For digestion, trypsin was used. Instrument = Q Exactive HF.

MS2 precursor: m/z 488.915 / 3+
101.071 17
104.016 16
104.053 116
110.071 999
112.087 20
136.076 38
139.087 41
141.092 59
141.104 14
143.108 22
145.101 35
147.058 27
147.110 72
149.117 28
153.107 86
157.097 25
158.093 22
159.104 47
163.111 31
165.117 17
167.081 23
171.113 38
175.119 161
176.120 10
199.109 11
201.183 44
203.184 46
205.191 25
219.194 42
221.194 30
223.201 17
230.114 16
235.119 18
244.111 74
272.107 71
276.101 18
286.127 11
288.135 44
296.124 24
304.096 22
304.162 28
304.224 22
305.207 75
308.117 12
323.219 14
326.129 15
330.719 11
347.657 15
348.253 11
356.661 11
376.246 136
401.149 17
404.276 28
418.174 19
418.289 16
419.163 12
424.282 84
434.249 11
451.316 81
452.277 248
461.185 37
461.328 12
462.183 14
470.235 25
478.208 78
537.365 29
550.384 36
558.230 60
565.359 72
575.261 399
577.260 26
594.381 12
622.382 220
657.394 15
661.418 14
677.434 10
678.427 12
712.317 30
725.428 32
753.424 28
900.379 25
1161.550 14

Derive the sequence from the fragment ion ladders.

The 3+ precursor at m/z 488.915 corresponds to a neutral mass of 1463.723 Da.

The y-ion series, read from the C-terminus, with a start of 19.018 (water plus a proton):
y1 175.119: +156.101 = R
y2 304.162: +129.043 = E
y? 478.208: +174.046 = possibly S + S
y? 575.261: +97.053 = P
y? 712.317: +137.056 = H
y? 900.379: +188.062 = a gap, perhaps G + M, or S + T
Last y ion to MH+: 564.35 = a gap, perhaps F + L/I, after taking off the terminal +304.21

Start at 1.007 (a proton) and follow the b series from the N-terminus:
b1 452.277: +451.270 = F with the terminal +304.21
b2 565.359: +113.082 = L/I
b3 622.382: +57.023 = G
b4 753.424: +131.042 = M

What the steps support is (+304.21)-FLGMHP[174.046 Da]ER; they leave the rest open. L stands for leucine or isoleucine, which have the same mass.

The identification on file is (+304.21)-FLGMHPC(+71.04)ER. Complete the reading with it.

C(+71.04) weighs 174.046, for the gap of 174.046.
Whole peptide: calculated 1463.732 Da, measured 1463.723.

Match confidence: 90%
Ion assignments: 104.053 is imm. M, 110.071 is imm. H, 112.087 is imm. R-NH3, 158.093 is y1-NH3, 171.113 is internal-LG, 175.119 is y1, 176.120 is y1 iso1, 235.119 is internal-HP, 244.111 is internal-PC(+71.04)-CO, 272.107 is internal-PC(+71.04), 276.101 is internal-C(+71.04)E-CO, 288.135 is y4++, 304.096 is internal-C(+71.04)E, 304.162 is y2, 326.129 is internal-GMH, 347.657 is y5-H2O++, 356.661 is y5++, 401.149 is internal-PC(+71.04)E, 424.282 is a1, 452.277 is b1, 461.185 is y3-NH3, 478.208 is y3, 537.365 is a2, 558.230 is y4-NH3, 565.359 is b2, 575.261 is y4, 594.381 is a3, 622.382 is b3, 712.317 is y5, 725.428 is a4, 753.424 is b4, 900.379 is y7